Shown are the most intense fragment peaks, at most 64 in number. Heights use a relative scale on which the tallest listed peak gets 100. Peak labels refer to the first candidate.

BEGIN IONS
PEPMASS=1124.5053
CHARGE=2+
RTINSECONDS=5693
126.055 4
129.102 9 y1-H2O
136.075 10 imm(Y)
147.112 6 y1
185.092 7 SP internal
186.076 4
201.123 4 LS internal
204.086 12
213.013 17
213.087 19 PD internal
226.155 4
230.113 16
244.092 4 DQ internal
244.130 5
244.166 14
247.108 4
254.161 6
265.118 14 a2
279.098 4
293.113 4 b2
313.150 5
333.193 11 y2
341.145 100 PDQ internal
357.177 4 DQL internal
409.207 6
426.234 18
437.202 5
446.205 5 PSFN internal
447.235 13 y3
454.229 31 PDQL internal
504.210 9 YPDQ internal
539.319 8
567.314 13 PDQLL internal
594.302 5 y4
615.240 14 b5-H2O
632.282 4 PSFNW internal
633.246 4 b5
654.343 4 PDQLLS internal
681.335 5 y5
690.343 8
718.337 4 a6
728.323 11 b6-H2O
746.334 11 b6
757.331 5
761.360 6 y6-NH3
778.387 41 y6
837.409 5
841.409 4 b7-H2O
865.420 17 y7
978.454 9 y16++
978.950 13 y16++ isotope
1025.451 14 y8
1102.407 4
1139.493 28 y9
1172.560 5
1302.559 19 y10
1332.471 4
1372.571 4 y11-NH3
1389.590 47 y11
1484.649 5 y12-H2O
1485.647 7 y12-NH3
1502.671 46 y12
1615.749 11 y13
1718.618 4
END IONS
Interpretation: EYPDQLLSYNC[Carbamidomethyl]SPSFNWK (near certain)
PTMs: carbamidomethylation on C11 | Molecular formula: C102H142N24O32S | Calculated monoisotopic mass: 2246.9943 Da | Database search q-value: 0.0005 | Neutral mass: 2246.996 Da

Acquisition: The protease used was trypsin. Acquisition instrument: Q Exactive HF.